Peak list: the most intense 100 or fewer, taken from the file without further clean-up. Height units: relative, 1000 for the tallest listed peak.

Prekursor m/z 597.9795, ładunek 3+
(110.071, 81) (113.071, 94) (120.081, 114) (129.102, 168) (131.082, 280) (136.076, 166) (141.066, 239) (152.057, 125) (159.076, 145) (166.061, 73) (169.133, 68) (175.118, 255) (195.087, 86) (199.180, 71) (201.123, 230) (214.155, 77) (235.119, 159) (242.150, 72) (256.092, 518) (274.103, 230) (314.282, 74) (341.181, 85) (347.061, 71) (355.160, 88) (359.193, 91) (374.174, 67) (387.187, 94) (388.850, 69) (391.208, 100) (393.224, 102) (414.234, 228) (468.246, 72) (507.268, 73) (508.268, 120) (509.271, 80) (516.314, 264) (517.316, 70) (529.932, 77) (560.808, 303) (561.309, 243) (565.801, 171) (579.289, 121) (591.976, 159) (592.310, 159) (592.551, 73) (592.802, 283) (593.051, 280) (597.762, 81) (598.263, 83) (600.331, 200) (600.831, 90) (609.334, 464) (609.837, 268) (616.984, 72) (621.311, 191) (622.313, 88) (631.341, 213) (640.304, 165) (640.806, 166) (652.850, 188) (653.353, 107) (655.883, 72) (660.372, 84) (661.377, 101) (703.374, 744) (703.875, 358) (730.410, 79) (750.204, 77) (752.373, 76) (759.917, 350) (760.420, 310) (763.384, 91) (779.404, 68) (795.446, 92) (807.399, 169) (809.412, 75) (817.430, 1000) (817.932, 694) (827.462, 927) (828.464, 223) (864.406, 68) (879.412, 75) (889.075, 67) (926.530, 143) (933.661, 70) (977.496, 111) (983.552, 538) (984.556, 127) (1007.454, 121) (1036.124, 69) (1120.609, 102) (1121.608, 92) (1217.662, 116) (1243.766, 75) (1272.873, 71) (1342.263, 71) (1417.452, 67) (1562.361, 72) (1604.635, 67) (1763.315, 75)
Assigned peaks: 175.118 y1 +R | 516.314 y4 +LLD | 631.341 y5 +D | 730.410 y6 +V | 827.462 y7 +P | 414.234 y7^2 | 926.530 y8 +V | 983.552 y9 +G | 1120.609 y10 +H | 560.808 y10^2 | 1217.662 y11 +P | 609.334 y11^2 | 652.850 y12^2 +S | 703.374 y13^2 +T | 759.917 y14^2 +I | 817.430 y15^2 +D | 159.076 b2 +GT | 274.103 b3 +D | 387.187 b4 +I | 809.412 b16^2 | 600.331 y11-H2O^2 | 141.066 b2-H2O | 256.092 b3-H2O | 131.082 a2 | 359.193 a4 | 591.976 p-H2O^3 | 195.087 int(HG) | 235.119 int(PH) | 391.208 int(PHGV) | 653.353 int(PVDLLD) | 110.071 imm. H | 517.316 y4 M+1 | 561.309 y10^2 M+1 | 592.310 p-H2O^3 M+1 | 600.831 y11-H2O^2 M+1 | 609.837 y11^2 M+1 | 703.875 y13^2 M+1 | 760.420 y14^2 M+1 | 817.932 y15^2 M+1 | 828.464 y7 M+1 | 984.556 y9 M+1 | 1121.608 y10 M+1
Sequences that fit: {"GTDITSPHGVPVDLLDR": 0.99}
Modifications: none | Chemical formula: C77H126N22O27 | Monoisotopic mass: 1790.9163 Da | Mass error: +0.2 ppm | Matched intensity: 65% | Cleavages seen: 13 of 16 | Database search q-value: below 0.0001

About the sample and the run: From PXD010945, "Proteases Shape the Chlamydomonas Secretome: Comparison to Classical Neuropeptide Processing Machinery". The sample was obtained from Chlamydomonas reinhardtii. Recorded for this sample: material: soluble secretome of mating gametes; extract: SDS-PAGE gel slice, tryptic digest. The proteins were cleaved with trypsin. The experiment used Orbitrap Fusion as its mass spectrometer.